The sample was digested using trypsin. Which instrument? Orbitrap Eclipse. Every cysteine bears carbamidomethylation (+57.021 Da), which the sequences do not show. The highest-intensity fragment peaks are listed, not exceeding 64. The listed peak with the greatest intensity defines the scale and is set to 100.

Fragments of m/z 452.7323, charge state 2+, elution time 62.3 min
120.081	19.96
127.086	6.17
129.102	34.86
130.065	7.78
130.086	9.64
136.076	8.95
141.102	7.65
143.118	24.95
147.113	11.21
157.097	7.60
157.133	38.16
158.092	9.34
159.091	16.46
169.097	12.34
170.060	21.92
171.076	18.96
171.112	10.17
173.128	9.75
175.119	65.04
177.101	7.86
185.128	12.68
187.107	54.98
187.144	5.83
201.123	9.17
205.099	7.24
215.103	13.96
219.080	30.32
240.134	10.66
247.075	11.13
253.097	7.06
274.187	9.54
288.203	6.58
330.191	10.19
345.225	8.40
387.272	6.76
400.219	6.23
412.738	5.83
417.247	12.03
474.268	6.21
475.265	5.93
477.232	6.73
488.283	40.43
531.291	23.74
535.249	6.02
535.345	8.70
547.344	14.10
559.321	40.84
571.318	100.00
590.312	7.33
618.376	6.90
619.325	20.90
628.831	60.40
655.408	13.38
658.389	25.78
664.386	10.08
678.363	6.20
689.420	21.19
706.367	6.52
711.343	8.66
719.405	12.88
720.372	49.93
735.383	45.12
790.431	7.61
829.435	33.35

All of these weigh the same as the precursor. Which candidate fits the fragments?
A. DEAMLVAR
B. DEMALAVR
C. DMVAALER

The answer is C, DMVAALER.

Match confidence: firm
Annotation:
- y1-NH3, 158.092
- y1, 175.119
- a2, 219.080
- b2, 247.075
- y3-NH3, 400.219
- y3, 417.247
- y4, 488.283
- y5, 559.321
- y6, 658.389